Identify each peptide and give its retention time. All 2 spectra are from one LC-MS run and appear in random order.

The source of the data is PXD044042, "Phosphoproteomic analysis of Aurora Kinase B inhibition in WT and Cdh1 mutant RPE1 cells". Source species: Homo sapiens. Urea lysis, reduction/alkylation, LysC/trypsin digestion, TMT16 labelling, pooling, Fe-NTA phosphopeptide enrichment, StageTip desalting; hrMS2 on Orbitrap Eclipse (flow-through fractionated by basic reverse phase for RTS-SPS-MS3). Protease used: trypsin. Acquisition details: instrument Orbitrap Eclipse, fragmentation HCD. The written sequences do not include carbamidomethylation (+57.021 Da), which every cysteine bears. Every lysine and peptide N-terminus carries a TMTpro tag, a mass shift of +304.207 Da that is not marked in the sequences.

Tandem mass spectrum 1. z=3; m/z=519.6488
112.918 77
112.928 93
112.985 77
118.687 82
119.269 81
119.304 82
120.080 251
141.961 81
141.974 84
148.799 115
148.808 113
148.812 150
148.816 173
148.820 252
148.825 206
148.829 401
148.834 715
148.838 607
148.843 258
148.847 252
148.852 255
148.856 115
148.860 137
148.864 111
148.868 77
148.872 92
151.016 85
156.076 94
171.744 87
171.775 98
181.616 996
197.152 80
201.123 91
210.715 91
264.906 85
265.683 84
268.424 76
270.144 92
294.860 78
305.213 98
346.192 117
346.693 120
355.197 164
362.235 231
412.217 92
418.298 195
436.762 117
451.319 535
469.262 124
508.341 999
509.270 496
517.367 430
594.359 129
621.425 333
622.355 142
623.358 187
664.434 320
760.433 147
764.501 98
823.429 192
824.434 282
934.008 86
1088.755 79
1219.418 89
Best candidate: GM(+15.99)ISNLLGK
Estimated probability: 99%
Fragment ions:
112.918 77 "none"
112.928 93 "none"
112.985 77 "none"
118.687 82 "none"
119.269 81 "none"
119.304 82 "none"
120.080 251 "none"
141.961 81 "none"
141.974 84 "none"
148.799 115 "none"
148.808 113 "none"
148.812 150 "none"
148.816 173 "none"
148.820 252 "none"
148.825 206 "none"
148.829 401 "none"
148.834 715 "none"
148.838 607 "none"
148.843 258 "none"
148.847 252 "none"
148.852 255 "none"
148.856 115 "none"
148.860 137 "none"
148.864 111 "none"
148.868 77 "none"
148.872 92 "none"
151.016 85 "none"
156.076 94 "none"
171.744 87 "none"
171.775 98 "none"
181.616 996 "none"
197.152 80 "none"
201.123 91 "none"
210.715 91 "none"
264.906 85 "none"
265.683 84 "none"
268.424 76 "none"
270.144 92 "none"
294.860 78 "none"
305.213 98 "cleaved tag"
346.192 117 "none"
346.693 120 "none"
355.197 164 "none"
362.235 231 "b1"
412.217 92 "none"
418.298 195 "none"
436.762 117 "none"
451.319 535 "y1"
469.262 124 "none"
508.341 999 "y2"
509.270 496 "b2"
517.367 430 "none"
594.359 129 "a3"
621.425 333 "y3"
622.355 142 "b3"
623.358 187 "none"
664.434 320 "none"
760.433 147 "none"
764.501 98 "none"
823.429 192 "b5"
824.434 282 "none"
934.008 86 "none"
1088.755 79 "none"
1219.418 89 "none"
Retention time: 57.9 min

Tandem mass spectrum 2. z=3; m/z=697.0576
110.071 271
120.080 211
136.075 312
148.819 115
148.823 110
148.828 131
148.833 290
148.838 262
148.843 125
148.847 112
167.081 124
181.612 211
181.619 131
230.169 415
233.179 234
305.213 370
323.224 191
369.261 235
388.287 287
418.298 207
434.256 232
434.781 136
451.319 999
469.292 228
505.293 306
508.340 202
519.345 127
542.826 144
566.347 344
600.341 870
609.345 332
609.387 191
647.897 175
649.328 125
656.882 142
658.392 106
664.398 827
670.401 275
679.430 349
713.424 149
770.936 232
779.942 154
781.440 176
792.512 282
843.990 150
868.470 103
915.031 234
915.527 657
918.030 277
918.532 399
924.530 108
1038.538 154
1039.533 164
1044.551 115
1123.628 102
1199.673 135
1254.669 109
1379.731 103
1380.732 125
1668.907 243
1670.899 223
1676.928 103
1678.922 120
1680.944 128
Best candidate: KMS(+79.97)FDIIDK
Estimated probability: 99%
Fragment ions:
110.071 271 "none"
120.080 211 "imm F"
136.075 312 "none"
148.819 115 "none"
148.823 110 "none"
148.828 131 "none"
148.833 290 "none"
148.838 262 "none"
148.843 125 "none"
148.847 112 "none"
167.081 124 "none"
181.612 211 "none"
181.619 131 "none"
230.169 415 "none"
233.179 234 "none"
305.213 370 "cleaved tag"
323.224 191 "none"
369.261 235 "b1++"
388.287 287 "none"
418.298 207 "none"
434.256 232 "none"
434.781 136 "b2++"
451.319 999 "y1"
469.292 228 "b3-H3PO4++"
505.293 306 "none"
508.340 202 "none"
519.345 127 "none"
542.826 144 "b4-H3PO4++"
566.347 344 "y2"
600.341 870 "b5-H3PO4++"
609.345 332 "none"
609.387 191 "none"
647.897 175 "none"
649.328 125 "b5++"
656.882 142 "b6-H3PO4++"
658.392 106 "none"
664.398 827 "precursor-H3PO4+++"
670.401 275 "none"
679.430 349 "y3"
713.424 149 "b7-H3PO4++"
770.936 232 "b8-H3PO4++"
779.942 154 "none"
781.440 176 "none"
792.512 282 "y4"
843.990 150 "none"
868.470 103 "none"
915.031 234 "none"
915.527 657 "none"
918.030 277 "none"
918.532 399 "none"
924.530 108 "none"
1038.538 154 "none"
1039.533 164 "none"
1044.551 115 "none"
1123.628 102 "y7-H3PO4"
1199.673 135 "b5-H3PO4"
1254.669 109 "y8-H3PO4"
1379.731 103 "none"
1380.732 125 "none"
1668.907 243 "none"
1670.899 223 "none"
1676.928 103 "none"
1678.922 120 "none"
1680.944 128 "none"
Retention time: 77.7 min